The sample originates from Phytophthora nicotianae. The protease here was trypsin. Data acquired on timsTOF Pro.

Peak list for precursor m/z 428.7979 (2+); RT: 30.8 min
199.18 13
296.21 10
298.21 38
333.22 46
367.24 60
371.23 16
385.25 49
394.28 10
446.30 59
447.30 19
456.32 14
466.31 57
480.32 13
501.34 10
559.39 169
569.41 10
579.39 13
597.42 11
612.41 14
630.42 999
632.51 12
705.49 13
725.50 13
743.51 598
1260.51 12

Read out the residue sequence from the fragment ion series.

Precursor m/z 428.7979, charge 2+, neutral mass 855.581 Da.

y series (read from the C-terminus; start 19.018, water plus a proton):
y(n) 333.22: +314.20 = an unresolved gap
y(n) 446.30: +113.08 = L/I
y(n) 559.39: +113.09 = L/I
y(n) 630.42: +71.03 = A
y(n) 743.51: +113.09 = L/I
From the last y ion up to MH+: 113.08 = L/I

These steps get as far as LLALL{314.20}, leaving the gaps open. L = Leu or Ile.

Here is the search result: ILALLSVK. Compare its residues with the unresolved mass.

SVK weighs 314.195, for the gap of 314.20.
Its calculated mass is 855.579 Da, and the precursor gives 855.581.

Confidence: confident, 99%
Peaks accounted for: [(333.22, "y3+"), (446.30, "y4+"), (559.39, "y5+"), (630.42, "y6+"), (743.51, "y7+"), (298.21, "b3+"), (612.41, "y6-H2O+"), (725.50, "y7-H2O+"), (199.18, "a2+")]